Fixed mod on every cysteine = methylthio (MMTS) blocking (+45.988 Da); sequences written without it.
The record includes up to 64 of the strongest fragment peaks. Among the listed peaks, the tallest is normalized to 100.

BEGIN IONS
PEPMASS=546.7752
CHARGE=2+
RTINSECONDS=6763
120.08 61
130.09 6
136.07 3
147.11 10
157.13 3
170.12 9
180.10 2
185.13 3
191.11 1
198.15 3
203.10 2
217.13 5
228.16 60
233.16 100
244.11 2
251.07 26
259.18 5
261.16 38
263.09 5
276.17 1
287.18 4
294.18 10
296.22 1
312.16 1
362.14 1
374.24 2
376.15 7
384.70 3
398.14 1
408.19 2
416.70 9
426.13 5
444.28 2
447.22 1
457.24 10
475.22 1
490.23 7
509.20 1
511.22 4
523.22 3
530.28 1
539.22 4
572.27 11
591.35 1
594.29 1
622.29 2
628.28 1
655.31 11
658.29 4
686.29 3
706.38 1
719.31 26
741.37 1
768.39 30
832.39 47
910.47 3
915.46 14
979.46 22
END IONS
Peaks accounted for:
m/z 120.08: imm. F
m/z 130.09: y1-NH3
m/z 136.07: imm. Y
m/z 147.11: y1
m/z 233.16: a2
m/z 261.16: b2
m/z 276.17: y2-H2O
m/z 294.18: y2
m/z 374.24: b3
m/z 376.15: internal IM[Oxidation]D
m/z 384.70: y6-CH4SO 2+
m/z 408.19: y6-NH3 2+
m/z 416.70: y6 2+
m/z 426.13: internal M[Oxidation]DY
m/z 457.24: y3
m/z 490.23: y7 2+
m/z 523.22: internal FIM[Oxidation]D
m/z 539.22: internal IM[Oxidation]DY
m/z 572.27: y4
m/z 655.31: y5-CH4SO
m/z 719.31: y5
m/z 768.39: y6-CH4SO
m/z 832.39: y6
m/z 915.46: y7-CH4SO
m/z 979.46: y7
Interpretation: LFIM[Oxidation]DYFK
Estimated confidence: 0.99
Molecular formula: C54H77N9O13S
Calculated mass: 1091.5362 Da
Error: -0.3 ppm
Backbone bonds with an ion: 7 of 7
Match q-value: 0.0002
Protein's organism: Heligmosomoides polygyrus
Neutral mass: 1091.536 Da
Residues the ladder does not order: none

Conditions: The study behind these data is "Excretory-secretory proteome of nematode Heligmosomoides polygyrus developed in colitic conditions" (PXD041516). organism=Heligmosomoides polygyrus bakeri. Experimental condition: material: excretory-secretory products; time: L4 stage (6 days post infection). Protease: trypsin. Acquisition was done on LTQ Orbitrap Elite.